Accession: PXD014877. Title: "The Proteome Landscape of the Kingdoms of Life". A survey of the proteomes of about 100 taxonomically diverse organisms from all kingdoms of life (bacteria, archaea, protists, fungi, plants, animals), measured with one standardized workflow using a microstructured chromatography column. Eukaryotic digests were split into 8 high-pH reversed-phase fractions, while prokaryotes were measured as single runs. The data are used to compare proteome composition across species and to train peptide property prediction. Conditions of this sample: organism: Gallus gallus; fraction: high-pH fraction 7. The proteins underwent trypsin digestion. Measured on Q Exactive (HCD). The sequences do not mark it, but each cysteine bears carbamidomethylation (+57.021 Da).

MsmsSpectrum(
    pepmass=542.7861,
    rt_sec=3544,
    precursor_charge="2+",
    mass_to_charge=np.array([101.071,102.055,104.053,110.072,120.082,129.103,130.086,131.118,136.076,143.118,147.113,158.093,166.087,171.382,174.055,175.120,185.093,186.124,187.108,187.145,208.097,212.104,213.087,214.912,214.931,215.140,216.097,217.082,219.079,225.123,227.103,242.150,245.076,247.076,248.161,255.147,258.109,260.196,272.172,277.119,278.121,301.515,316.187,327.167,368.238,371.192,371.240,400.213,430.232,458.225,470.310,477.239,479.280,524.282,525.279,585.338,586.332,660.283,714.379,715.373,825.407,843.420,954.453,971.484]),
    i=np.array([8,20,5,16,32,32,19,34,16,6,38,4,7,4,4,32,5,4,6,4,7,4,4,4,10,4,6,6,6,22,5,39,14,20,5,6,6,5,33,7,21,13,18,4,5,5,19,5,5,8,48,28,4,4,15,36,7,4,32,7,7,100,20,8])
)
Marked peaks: y1 = 175.120; y2 = 272.172; y3 = 371.240; y4 = 470.310; y5 = 585.338; y6 = 714.379; y7 = 843.420; y8 = 971.484; b2 = 242.150; b3 = 371.192; y1-NH3 = 158.093; y2-NH3 = 255.147; y7-H2O = 825.407; y8-NH3 = 954.453; y8-H2O 2+ = 477.239; b2-NH3 = 225.123; int(EN[Deamidated]-CO) = 217.082; int(EN[Deamidated]) = 245.076; int(QE) = 258.109; immonium Q = 101.071; immonium E = 102.055
Putative IDs:
- IQEEN[Deamidated]VVPR	secure, 99%
Mods: deamidation on N5; Theoretical neutral mass: 1083.5560 Da; Precursor mass error: +1.5 ppm; Intensity explained: 53%; Cleavages seen: 8 of 8; From protein: Leucine rich pentatricopeptide repeat containing (LRPPRC, A0A8V0ZKH6); Residues: 1013-1021; Taxon: Gallus gallus; Precursor neutral mass: 1083.558 Da; Residues the ladder does not order: none